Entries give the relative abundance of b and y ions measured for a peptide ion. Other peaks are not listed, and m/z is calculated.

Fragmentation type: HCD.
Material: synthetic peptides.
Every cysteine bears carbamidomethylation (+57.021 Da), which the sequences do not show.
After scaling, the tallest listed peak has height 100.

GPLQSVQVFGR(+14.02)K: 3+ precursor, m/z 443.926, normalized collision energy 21
155.081/25 [b2]
261.163/5 [y4++]
268.166/10 [b3]
310.698/3 [y5++]
374.251/4 [y3]
374.727/4 [y6++]
396.224/7 [b4]
424.261/6 [y7++]
467.777/46 [y8++]
521.319/14 [y4]
531.806/72 [y9++]
582.325/3 [b6]
588.348/100 [y10++]
620.388/9 [y5]
636.875/2 [y11++]
710.383/5 [b7]
748.446/4 [y6]
809.452/2 [b8]
934.547/2 [y8]

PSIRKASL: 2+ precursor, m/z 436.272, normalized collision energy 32
132.102/23 [y1]
185.092/11 [b2]
219.134/19 [y2]
327.208/16 [b6++]
370.724/22 [b7++]
387.745/8 [y7++]
418.266/5 [y4]
454.277/4 [b4]
574.367/12 [y5]
582.372/11 [b5]
653.409/18 [b6]
687.451/27 [y6]
740.441/5 [b7]
774.483/100 [y7]

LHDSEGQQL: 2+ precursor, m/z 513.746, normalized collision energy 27
132.102/22 [y1]
251.150/20 [b2]
260.160/27 [y2]
291.630/2 [b5++]
320.140/5 [b6++]
366.177/11 [b3]
384.170/38 [b7++]
448.199/11 [b8++]
453.209/13 [b4]
582.252/50 [b5]
639.273/40 [b6]
767.332/100 [b7]
895.390/33 [b8]

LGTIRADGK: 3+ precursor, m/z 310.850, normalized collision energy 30
147.113/31 [y1]
171.113/5 [b2]
204.134/100 [y2]
319.161/5 [y3]
330.195/7 [y6++]
380.719/7 [y7++]
390.198/7 [y4]
409.230/38 [y8++]
546.299/12 [y5]
659.383/25 [y6]

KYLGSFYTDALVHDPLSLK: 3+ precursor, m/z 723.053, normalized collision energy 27
147.113/24 [y1]
260.197/12 [y2]
292.166/21 [b2]
347.229/15 [y3]
405.229/51 [y7++]
430.221/1 [b7++]
454.764/24 [y8++]
460.313/1 [y4]
462.271/5 [b4]
480.745/1 [b8++]
511.306/9 [y9++]
538.258/10 [b9++]
546.824/33 [y10++]
549.303/5 [b5]
557.366/100 [y5]
573.777/13 [b10++]
604.338/5 [y11++]
630.319/7 [b11++]
654.862/8 [y12++]
672.393/36 [y6]
679.853/3 [b12++]
696.372/10 [b6]
736.393/12 [y13++]
748.383/10 [b13++]
805.896/48 [b14++]
809.452/84 [y7]
809.927/8 [y14++]
853.443/12 [y15++]
859.435/7 [b7]
881.954/49 [y16++]
908.520/36 [y8]
910.965/7 [b16++]
938.496/71 [y17++]
954.481/12 [b17++]
960.483/2 [b8]
1011.023/7 [b18++]
1020.028/55 [y18++]
1075.510/22 [b9]
1092.641/8 [y10]
1146.547/27 [b10]
1207.668/6 [y11]
1259.631/21 [b11]
1308.716/7 [y12]
1358.699/12 [b12]
1471.779/3 [y13]

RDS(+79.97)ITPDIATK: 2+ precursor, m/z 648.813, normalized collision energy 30
147.113/65 [y1]
248.160/95 [y2]
272.135/43 [b2]
319.198/51 [y3]
432.282/86 [y4]
439.134/10 [b3]
489.718/10 [b8++]
525.237/6 [b9++]
575.761/10 [b10++]
644.361/46 [y6]
653.265/23 [b5]
745.409/19 [y7]
858.493/20 [y8]
865.345/100 [b7]
978.429/38 [b8]
1025.491/14 [y9]
1049.466/65 [b9]
1150.514/9 [b10]

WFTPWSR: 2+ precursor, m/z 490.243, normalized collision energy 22
175.119/2 [y1]
262.151/3 [y2]
273.145/3 [y4++]
323.669/5 [y5++]
334.155/41 [b2]
435.203/24 [b3]
448.230/3 [y3]
545.283/63 [y4]
646.331/100 [y5]
793.399/27 [y6]

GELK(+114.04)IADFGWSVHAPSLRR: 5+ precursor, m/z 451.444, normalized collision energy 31
175.119/10 [y1]
187.071/21 [b2]
271.650/4 [b4++]
279.500/4 [y7+++]
300.155/10 [b3]
314.698/5 [y5++]
341.533/5 [y9+++]
350.217/10 [y6++]
403.560/6 [y10+++]
418.746/25 [y7++]
422.567/10 [y11+++]
468.280/15 [y8++]
471.590/10 [y12+++]
511.796/77 [y9++]
533.611/2 [y14+++]
542.293/19 [b4]
604.836/36 [y10++]
628.389/11 [y5]
633.347/100 [y11++]
655.377/8 [b5]
699.426/4 [y6]
706.881/22 [y12++]
764.394/14 [y13++]
799.913/11 [y14++]

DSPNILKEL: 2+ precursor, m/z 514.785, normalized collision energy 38
132.102/44 [y1]
203.066/27 [b2]
261.145/7 [y2]
389.239/100 [y3]
413.755/49 [y7++]
414.162/14 [b4]
502.324/48 [y4]
527.246/14 [b5]
615.408/18 [y5]
640.330/3 [b6]
729.451/30 [y6]
826.503/10 [y7]
897.468/4 [b8]

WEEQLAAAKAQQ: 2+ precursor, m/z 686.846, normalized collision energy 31
147.076/8 [y1]
275.135/2 [y2]
316.129/15 [b2]
346.172/2 [y3]
445.172/7 [b3]
474.267/9 [y4]
545.304/10 [y5]
573.230/6 [b4]
616.341/15 [y6]
687.378/100 [y7]
800.462/12 [y8]
828.389/1 [b7]
928.521/5 [y9]
1057.564/7 [y10]
1186.606/2 [y11]
1226.616/1 [b11]

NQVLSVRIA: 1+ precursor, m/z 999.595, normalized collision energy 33
203.139/2 [y2]
243.109/82 [b2]
342.177/100 [b3]
359.240/13 [y3]
455.261/30 [b4]
458.309/11 [y4]
542.293/12 [b5]
545.341/10 [y5]
658.425/7 [y6]
757.493/4 [y7]
797.463/60 [b7]
885.552/3 [y8]
910.547/22 [b8]